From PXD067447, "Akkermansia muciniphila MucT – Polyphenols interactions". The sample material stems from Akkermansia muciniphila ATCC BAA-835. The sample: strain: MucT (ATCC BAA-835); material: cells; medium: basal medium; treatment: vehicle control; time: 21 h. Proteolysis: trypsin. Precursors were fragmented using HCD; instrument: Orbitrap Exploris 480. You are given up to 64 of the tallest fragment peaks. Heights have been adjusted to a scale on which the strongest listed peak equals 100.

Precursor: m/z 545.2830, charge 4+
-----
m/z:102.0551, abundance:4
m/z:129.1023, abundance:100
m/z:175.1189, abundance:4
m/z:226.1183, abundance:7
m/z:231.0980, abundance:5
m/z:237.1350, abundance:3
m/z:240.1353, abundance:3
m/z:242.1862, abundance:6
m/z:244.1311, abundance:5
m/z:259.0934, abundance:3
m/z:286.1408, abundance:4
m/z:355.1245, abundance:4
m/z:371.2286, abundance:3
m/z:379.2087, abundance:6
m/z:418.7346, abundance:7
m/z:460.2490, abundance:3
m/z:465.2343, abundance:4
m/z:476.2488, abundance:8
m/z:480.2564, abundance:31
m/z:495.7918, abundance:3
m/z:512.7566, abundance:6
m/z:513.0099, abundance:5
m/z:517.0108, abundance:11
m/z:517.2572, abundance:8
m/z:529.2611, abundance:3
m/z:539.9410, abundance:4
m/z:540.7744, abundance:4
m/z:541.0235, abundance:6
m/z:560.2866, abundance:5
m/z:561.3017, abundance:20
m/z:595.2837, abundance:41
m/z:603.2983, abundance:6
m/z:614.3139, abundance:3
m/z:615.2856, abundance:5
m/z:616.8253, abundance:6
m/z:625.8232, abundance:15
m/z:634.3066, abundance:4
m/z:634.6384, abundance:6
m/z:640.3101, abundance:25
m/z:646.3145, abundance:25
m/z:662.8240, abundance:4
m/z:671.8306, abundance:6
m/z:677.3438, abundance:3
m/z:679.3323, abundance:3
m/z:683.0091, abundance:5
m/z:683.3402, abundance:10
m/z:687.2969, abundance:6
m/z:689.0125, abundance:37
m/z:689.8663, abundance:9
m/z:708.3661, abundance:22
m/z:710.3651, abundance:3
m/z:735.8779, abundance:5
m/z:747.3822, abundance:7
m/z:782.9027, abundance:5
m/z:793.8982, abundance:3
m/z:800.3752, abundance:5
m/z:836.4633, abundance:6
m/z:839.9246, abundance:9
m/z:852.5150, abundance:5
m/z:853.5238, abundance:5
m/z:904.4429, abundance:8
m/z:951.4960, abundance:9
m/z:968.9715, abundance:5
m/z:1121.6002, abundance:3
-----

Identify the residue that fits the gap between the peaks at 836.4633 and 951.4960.
For a gap of 115.0327, the match is aspartate (D), with residue mass 115.0269.

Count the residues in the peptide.
19 amino acid residues.

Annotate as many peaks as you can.
y1 +R (175.1189), y3 +GF (379.2087), y4 +T (480.2564), y5 +D (595.2837), y6 +L (708.3661), y7 +K (836.4633), y7++ (418.7346), y8 +D (951.4960), y8++ (476.2488), y10 +GI (1121.6002), y10++ (561.3017), y11++ +E (625.8232), y12++ +K (689.8663), y12+++ (460.2490), y13++ +D (747.3822), y14++ +A (782.9027), y15++ +N (839.9246), y15+++ (560.2866), y16++ +E (904.4429), y16+++ (603.2983), y17++ +E (968.9715), y17+++ (646.3145), y18+++ +K (689.0125), y18++++ (517.0108), b2 +IK (242.1862), b3 +E (371.2286), b5 +EN (614.3139), b7 +AD (800.3752), b9++ +KE (529.2611), b12++ +GID (671.8306), b13++ +K (735.8779), b12-H2O++ (662.8240), precursor-H2O++++ (540.7744), precursor-NH3++++ (541.0235), internal EE-CO (231.0980), internal DK (244.1311), internal EE (259.0934), internal GID (286.1408), imm(E) (102.0551), y18++++ isotope (517.2572)

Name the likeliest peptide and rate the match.
IKEENADKEGIDKLDTGFR
Confidence: confident, 99%
Close rivals: none